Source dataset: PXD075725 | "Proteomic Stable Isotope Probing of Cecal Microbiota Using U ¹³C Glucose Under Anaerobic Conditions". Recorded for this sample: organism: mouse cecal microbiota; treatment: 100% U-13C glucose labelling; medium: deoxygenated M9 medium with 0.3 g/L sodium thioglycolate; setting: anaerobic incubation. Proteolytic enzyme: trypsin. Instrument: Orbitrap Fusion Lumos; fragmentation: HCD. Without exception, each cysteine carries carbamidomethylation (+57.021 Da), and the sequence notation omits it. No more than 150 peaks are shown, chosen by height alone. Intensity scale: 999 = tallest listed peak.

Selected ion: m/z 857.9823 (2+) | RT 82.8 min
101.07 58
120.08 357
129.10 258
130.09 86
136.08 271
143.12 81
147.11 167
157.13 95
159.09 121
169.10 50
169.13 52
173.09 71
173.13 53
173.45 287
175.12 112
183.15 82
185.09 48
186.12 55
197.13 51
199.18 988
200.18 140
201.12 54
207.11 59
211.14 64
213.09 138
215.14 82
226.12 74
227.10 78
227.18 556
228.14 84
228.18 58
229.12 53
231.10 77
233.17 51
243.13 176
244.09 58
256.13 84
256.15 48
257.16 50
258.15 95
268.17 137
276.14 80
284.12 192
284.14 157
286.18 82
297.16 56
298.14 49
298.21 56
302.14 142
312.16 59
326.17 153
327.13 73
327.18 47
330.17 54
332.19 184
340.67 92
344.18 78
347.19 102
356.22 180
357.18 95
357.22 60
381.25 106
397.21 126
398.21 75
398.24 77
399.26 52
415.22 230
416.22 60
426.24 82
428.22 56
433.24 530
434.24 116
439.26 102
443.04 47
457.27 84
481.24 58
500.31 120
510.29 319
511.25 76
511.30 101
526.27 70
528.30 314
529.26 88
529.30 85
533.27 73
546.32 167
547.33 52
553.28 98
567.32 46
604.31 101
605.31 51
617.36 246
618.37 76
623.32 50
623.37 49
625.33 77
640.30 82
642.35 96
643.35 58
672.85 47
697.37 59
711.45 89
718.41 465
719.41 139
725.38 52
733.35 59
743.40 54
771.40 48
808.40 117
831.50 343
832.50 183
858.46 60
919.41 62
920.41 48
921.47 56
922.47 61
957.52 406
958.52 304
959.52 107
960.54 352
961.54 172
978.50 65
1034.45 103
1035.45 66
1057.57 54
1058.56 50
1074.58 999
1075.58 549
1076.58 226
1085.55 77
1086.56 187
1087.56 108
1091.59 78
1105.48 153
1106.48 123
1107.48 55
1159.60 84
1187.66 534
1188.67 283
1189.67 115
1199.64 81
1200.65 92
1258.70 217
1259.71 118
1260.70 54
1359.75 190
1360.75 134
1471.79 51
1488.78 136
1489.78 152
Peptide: IIETAINELTAITGQK
Probability: 0.50
Lower-ranked matches: LIETAINEITAITGQK - 0.50
Neutral mass: 1713.950 Da
Peaks accounted for (top candidate): y1 +K at 147.11; y3 +GQ at 332.19; y4 +T at 433.24; y5 +I at 546.32; y6 +A at 617.36; y7 +T at 718.41; y8 +L at 831.50; y9 +E at 960.54; y10 +N at 1074.58; y11 +I at 1187.66; y12 +A at 1258.70; y13 +T at 1359.75; y14 +E at 1488.78; b2 +II at 227.18; b3 +E at 356.22; b4 +T at 457.27; b5 +A at 528.30; y1-H2O at 129.10; y1-NH3 at 130.09; y2-H2O at 257.16; y2-NH3 at 258.15; b4-H2O at 439.26; b5-H2O at 510.29; a2 at 199.18; a5 at 500.31; internal-TA at 173.09; internal-LT-H2O at 197.13; internal-ET-H2O at 213.09; internal-LT at 215.14; internal-IN at 228.14; internal-ET at 231.10; internal-IE at 243.13; internal-NE at 244.09; internal-TAI-H2O at 268.17; internal-ETA-H2O at 284.12; internal-TAI at 286.18; internal-ETA at 302.14; internal-IET-H2O at 326.17; internal-IET at 344.18; internal-INE at 357.18; internal-LTAI at 399.26; internal-IETA at 415.22; internal-AINE at 428.22; imm Q at 101.07; a2 isotope at 200.18; b2 isotope at 228.18; internal-IET-H2O isotope at 327.18; b3 isotope at 357.22; internal-IETA isotope at 416.22; y4 isotope at 434.24; b5-H2O isotope at 511.30; b5 isotope at 529.30; y5 isotope at 547.33; y6 isotope at 618.37; y7 isotope at 719.41; y8 isotope at 832.50; y9 isotope at 961.54; y10 isotope at 1075.58; y10 2nd isotope at 1076.58; y11 isotope at 1188.67; y11 2nd isotope at 1189.67; y12 isotope at 1259.71; y13 isotope at 1360.75; y14 isotope at 1489.78